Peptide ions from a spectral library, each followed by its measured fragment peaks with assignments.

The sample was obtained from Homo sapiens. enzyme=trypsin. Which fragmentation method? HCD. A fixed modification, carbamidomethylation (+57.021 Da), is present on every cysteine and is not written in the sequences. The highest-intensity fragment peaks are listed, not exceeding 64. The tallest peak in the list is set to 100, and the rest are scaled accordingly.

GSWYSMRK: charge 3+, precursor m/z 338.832
159.0913=100% imm. W; 521.2848=96% y_4+; 136.0753=84% imm. Y;
117.0658=60% a_2+; 684.3476=53% y_5+; 342.6774=48% y_5++;
130.0649=40%; 145.0605=37% b_2+; 132.0805=35%;
170.0596=32%; 246.1227=30% int SW-CO; 158.0596=29%;
393.1908=25%; 322.1534=20%; 413.2076=19%;
305.1283=19%; 556.2550=19%; 696.3486=18%;
434.2526=17% y_3+; 427.2041=17% y_6-NH3++; 110.0714=15%;
533.2849=15%; 293.1290=14%; 285.1381=12%;
187.0860=12%; 435.7172=11% y_6++; 115.0500=10%;
223.1068=9%; 274.1167=9% int SW; 261.1462=9% y_4++;
303.2127=7% y_2+; 129.1017=7% y_1-H2O+; 722.3243=7%;
211.0854=7%; 127.0499=7% b_2-H2O+; 332.8270=7% parent-H2O+++;
147.1120=6% y_1+; 331.6739=6%; 523.2828=6%;
333.6721=6% y_5-H2O++; 104.0529=6% imm. M; 107.0491=6%;
313.1285=6% b_3-H2O+; 130.0859=4% y_1-NH3+; 306.1581=4%;
504.2607=4% y_4-NH3+; 412.1974=3%; 274.1865=3%;
503.2764=3% y_4-H2O+; 175.1184=3%; 226.1125=3%;
185.0707=3%; 250.1208=3%; 256.1056=3% int SW-H2O;
375.1805=3% int SMR; 120.0806=3%; 260.1049=3%;
667.3243=3% y_5-NH3+; 286.1861=3% y_2-NH3+; 334.1691=3%;
119.0489=3%; 156.0790=2%; 538.2428=2% int YSMR;
353.1273=2%
Match probability: 99%

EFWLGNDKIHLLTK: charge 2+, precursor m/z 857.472
159.0923=100% imm. W; 1138.6632=39% y_10+; 445.1880=30% b_3-H2O+;
248.1611=27% y_2+; 611.3893=24% y_5+; 249.1242=24% a_2+;
891.5071=24%; 463.1998=22% b_3+; 187.0871=22%;
361.2457=19% y_3+; 778.4204=18%; 277.1193=18% b_2+;
129.1027=17% y_1-H2O+; 474.3291=16% y_4+; 272.1759=14% int WL-CO;
132.0813=14%; 1251.7495=13% y_11+; 120.0814=13% imm. F;
231.1138=12%; 259.1087=12% b_2-H2O+; 469.0485=11%;
251.1511=11% int IH; 724.4736=11% y_6+; 665.3382=11%;
147.1131=10% y_1+; 719.9177=10% y_12++ 13C; 1004.5825=10%;
992.5497=10%; 626.3777=9% y_11++; 255.1498=9%;
1121.6509=8%; 364.2355=8% int IHL; 130.0656=8%;
719.4160=8% y_12++; 848.9692=8%; 346.2243=8%;
607.9841=8%; 611.8066=8% b_10-H2O++; 1081.6331=8% y_9+;
852.5773=7% y_7+; 130.0866=7% y_1-NH3+; 230.1504=7% y_2-H2O+;
334.1563=7% int FW; 510.2695=7%; 417.1948=7%;
593.3788=7% y_5-H2O+; 569.8328=6% y_10++; 1085.5449=6% b_9-H2O+;
110.0723=6% imm. H; 528.2793=6%; 641.3666=6%;
620.8134=6% b_10++; 300.1715=6% int WL; 370.9981=5%;
677.8530=5%; 186.0922=5%; 974.5353=5%;
1120.6512=5% y_10-H2O+; 967.5912=5% y_8+; 576.2837=5% b_4+;
605.4178=5%; 1103.5580=5% b_9+; 720.4310=4%;
223.1563=4% int IH-CO
Match probability: 99%